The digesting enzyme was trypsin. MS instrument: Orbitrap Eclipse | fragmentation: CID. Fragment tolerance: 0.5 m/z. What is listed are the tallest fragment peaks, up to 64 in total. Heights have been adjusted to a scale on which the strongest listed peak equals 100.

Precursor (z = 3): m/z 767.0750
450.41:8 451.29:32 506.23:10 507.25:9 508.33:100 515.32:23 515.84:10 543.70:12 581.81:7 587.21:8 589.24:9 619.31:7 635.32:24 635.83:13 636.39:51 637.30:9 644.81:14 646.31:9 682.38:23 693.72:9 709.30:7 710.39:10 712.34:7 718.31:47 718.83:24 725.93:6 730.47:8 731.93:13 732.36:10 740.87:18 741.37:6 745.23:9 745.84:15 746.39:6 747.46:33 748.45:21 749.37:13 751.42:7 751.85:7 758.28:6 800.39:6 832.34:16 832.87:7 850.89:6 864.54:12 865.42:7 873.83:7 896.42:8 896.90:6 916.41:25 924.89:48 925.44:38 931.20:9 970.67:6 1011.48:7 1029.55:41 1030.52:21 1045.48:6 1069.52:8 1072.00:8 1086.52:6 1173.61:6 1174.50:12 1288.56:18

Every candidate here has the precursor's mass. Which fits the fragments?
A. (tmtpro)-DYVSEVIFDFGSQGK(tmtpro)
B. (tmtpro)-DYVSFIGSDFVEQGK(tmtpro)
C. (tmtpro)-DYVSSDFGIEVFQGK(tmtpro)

Pick B, (tmtpro)-DYVSFIGSDFVEQGK(tmtpro). b and y ions matched: 4 for A, 13 for B and 7 for C.

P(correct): 99%
Fragment assignments: 451.29: y1+ | 508.33: y2+ | 515.32: b6++ | 543.70: b7++ | 587.21: b8++ | 619.31: y3-NH3+ | 635.83: y9++ or b9-H2O++ | 636.39: y3+ | 637.30: y3+ 13C | 644.81: b9++ | 682.38: b3+ | 709.30: b10-H2O++ | 718.31: b10++ | 741.37: a4+ | 747.46: y4-H2O+ | 751.42: b4-H2O+ | 800.39: y12-H2O++ | 832.34: b12++ | 864.54: y5+ | 865.42: y5+ 13C | 896.42: b13++ | 916.41: b5+ | 924.89: b14++ | 1029.55: b6+ | 1030.52: b6+ 13C | 1086.52: b7+ | 1173.61: b8+ | 1288.56: b9+